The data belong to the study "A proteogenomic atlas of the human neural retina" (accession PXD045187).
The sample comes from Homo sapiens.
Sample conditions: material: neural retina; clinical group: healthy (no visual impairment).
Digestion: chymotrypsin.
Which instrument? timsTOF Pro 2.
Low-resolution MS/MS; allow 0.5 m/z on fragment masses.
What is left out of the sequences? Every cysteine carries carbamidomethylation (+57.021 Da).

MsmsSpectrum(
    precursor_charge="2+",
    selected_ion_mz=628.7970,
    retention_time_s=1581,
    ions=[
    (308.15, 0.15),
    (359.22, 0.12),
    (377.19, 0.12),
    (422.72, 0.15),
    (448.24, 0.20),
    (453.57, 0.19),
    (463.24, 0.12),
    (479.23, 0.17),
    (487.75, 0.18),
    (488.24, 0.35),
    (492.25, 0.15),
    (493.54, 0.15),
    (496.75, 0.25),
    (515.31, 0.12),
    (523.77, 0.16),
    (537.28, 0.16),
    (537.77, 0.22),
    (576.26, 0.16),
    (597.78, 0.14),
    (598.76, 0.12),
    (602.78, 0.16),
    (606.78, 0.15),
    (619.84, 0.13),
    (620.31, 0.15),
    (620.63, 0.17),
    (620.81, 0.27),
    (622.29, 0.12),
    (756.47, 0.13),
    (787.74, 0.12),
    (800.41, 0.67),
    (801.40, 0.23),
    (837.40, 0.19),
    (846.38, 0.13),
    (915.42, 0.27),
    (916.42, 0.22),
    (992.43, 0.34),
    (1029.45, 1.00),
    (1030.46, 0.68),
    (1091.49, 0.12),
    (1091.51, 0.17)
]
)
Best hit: NLNDYRESVF
Chance of being right: 0.99
Modified residues: none; Matched intensity: 45%; Protein match: Acidic leucine-rich nuclear phosphoprotein 32 family member B (ANP32B, Q92688); Protein positions: 127-136; Observed mass: 1255.579 Da; Order taken from the database: N1-L2, Y5-S8
Annotated peaks: y4-H2O at 463.24; b8++ at 496.75; y8++ at 515.31; precursor-H2O++ at 619.84; y6 at 800.41; y6 iso1 at 801.40; y7 at 915.42; b8 at 992.43; y8 at 1029.45; y8 iso1 at 1030.46; b9 at 1091.51